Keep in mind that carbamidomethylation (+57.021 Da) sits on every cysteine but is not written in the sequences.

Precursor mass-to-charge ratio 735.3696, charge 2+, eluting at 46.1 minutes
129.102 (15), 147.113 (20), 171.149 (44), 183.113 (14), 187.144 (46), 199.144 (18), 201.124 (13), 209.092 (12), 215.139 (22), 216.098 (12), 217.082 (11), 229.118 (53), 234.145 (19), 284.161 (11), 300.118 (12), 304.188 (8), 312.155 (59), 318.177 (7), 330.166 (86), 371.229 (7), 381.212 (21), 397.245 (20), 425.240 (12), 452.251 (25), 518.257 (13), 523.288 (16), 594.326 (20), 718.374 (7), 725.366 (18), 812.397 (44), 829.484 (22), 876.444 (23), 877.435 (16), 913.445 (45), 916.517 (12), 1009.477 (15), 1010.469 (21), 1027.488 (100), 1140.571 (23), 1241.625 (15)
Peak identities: 129.102: y1-H2O+; 147.113: y1+; 187.144: int TI-CO; 201.124: a2+; 215.139: int TI; 216.098: int NT; 217.082: int DT; 229.118: b2+; 234.145: y2+; 312.155: b3-H2O+; 330.166: b3+; 381.212: y3+; 425.240: b4-H2O+; 452.251: y4+; 523.288: y5+; 594.326: y6+; 725.366: y7+; 812.397: y8+; 913.445: y9+; 1009.477: y10-H2O+; 1010.469: y10-NH3+; 1027.488: y10+; 1140.571: y11+; 1241.625: y12+
Likeliest peptide: LDTINTSMAAAFSK
Reliability: 99%
Not ruled out: none
Molecular formula: C63H104N16O22S
Calculated mass: 1468.7232 Da
Matched intensity: 75%
Bond coverage: 12 of 13
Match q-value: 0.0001
From protein: Small ribosomal subunit protein bS20 (rpsT, P73336)
Position in protein: 51-64
Organism: Synechocystis sp.
Measured neutral mass: 1468.725 Da
Order taken from the database: L1-D2
Apparently also in the isolation window: VVSQADARGEYLSGSQLDALSATVAEGNK, charge 4, m/z 734.87; its peaks: 199.144: b2+; 318.177: y3+; 518.257: y5+; 718.374: y7+; 876.444: y9+

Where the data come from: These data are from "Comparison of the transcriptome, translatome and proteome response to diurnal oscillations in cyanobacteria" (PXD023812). The sample under study is from Synechocystis sp. PCC 6803 substr. GT-I. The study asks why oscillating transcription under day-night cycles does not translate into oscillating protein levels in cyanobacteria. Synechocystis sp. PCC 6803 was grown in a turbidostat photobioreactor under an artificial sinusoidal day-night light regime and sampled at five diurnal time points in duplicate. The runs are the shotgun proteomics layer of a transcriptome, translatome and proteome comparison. The protease here was trypsin. Fragment spectra were generated by HCD and measured on Q Exactive HF.